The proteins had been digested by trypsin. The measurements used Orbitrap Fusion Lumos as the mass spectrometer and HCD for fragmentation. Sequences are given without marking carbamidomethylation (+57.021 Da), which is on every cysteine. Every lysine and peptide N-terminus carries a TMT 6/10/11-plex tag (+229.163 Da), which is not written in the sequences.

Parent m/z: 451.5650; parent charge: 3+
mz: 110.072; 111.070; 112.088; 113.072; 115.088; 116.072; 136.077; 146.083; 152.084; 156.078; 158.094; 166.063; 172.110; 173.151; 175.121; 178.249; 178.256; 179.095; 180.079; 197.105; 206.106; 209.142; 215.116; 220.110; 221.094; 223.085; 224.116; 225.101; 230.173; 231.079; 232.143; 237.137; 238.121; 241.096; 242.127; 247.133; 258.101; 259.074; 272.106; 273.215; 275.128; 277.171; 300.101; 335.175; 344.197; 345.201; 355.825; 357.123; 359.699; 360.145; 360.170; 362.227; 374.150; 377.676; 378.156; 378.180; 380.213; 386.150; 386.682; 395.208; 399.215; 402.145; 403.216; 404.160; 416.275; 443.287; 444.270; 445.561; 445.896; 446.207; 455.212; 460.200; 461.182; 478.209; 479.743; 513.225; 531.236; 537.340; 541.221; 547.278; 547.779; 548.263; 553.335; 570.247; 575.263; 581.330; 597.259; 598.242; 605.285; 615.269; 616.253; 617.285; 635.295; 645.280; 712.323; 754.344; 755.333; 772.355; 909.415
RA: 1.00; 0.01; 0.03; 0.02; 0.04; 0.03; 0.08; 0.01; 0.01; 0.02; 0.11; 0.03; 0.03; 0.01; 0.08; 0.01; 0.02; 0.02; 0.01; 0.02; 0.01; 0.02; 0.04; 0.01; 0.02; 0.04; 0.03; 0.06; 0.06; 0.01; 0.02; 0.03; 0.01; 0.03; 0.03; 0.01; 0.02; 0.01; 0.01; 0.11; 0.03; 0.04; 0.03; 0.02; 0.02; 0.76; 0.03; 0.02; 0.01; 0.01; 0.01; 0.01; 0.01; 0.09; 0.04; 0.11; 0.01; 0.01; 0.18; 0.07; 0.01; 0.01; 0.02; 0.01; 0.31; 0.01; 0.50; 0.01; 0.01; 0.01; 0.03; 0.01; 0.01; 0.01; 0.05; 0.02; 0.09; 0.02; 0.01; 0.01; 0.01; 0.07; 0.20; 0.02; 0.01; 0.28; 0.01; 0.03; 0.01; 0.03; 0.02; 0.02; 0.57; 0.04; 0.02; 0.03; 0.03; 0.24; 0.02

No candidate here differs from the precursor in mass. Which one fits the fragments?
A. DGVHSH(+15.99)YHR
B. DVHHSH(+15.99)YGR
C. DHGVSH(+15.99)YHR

DVHHSH(+15.99)YGR, labeled B. Match counts for b and y ions: 3 for A, 15 for B and 3 for C.

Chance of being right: 90%
Ions assigned: 110.072 H immonium; 112.088 R-NH3 immonium; 136.077 Y immonium; 158.094 y_1-NH3; 175.121 y_1; 197.105 internal-HS-CO; 209.142 internal-VH-CO; 215.116 y_2-NH3; 221.094 internal-YG; 223.085 internal-SH(+15.99)-H2O; 225.101 internal-HS; 230.173 intact tag; 232.143 y_2; 237.137 internal-VH; 241.096 internal-SH(+15.99); 247.133 internal-HH-CO; 275.128 internal-HH; 345.201 b_1; 359.699 b_4++; 360.145 internal-HSH(+15.99)-H2O; 374.150 internal-H(+15.99)YG; 377.676 y_6-H2O++; 378.156 internal-HSH(+15.99); 378.180 y_3-NH3; 386.150 internal-SH(+15.99)Y-H2O; 386.682 y_6++; 395.208 y_3; 403.216 b_5++; 404.160 internal-SH(+15.99)Y; 416.275 a_2; 444.270 b_2; 445.561 precursor-H2O+++; 445.896 precursor-H2O+++ isotope; 446.207 y_7-H2O++; 455.212 y_7++; 461.182 internal-SH(+15.99)YG; 479.743 b_6++; 531.236 y_4-NH3; 541.221 internal-HSH(+15.99)Y; 548.263 y_4; 553.335 a_3; 581.330 b_3; 617.285 y_5-H2O; 635.295 y_5; 754.344 y_6-H2O; 755.333 y_6-NH3; 772.355 y_6; 909.415 y_7